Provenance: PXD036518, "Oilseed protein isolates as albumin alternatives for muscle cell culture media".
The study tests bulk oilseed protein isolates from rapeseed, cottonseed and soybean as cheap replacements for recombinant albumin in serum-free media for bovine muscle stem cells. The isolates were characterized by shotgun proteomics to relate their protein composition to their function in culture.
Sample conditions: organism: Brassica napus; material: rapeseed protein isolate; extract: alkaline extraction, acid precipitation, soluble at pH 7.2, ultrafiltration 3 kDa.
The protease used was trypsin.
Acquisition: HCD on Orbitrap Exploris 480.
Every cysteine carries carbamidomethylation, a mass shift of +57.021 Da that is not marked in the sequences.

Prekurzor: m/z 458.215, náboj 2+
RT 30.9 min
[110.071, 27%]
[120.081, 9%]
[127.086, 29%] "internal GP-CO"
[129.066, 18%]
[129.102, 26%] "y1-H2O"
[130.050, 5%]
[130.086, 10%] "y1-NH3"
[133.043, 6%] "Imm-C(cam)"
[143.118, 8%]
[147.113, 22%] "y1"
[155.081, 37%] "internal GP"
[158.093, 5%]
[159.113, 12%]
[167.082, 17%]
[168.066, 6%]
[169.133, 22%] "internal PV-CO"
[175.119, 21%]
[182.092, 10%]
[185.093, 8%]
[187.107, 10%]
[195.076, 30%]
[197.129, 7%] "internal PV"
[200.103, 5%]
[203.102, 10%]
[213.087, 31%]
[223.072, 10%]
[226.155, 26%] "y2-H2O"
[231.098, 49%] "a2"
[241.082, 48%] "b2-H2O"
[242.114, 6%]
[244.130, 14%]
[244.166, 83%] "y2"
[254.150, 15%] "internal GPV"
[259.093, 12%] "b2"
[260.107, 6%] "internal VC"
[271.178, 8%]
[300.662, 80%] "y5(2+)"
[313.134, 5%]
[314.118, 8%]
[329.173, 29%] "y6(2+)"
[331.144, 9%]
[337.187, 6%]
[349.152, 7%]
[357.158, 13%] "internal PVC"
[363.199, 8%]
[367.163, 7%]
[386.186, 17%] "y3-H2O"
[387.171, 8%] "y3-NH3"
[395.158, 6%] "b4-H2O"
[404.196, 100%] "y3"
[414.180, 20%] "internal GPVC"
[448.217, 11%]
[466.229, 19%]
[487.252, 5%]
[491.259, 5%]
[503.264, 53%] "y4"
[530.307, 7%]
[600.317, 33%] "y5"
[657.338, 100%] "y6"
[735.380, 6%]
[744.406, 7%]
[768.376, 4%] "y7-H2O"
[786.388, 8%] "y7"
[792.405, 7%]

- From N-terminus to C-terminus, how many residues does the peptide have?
  Residues: 8.

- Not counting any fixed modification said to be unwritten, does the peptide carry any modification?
  None.

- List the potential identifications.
  EEGPVCPK 99%

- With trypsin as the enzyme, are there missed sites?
  No, none.

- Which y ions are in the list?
  y1, y2, y3, y4, y5, y6 and y7.

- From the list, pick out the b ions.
  b2.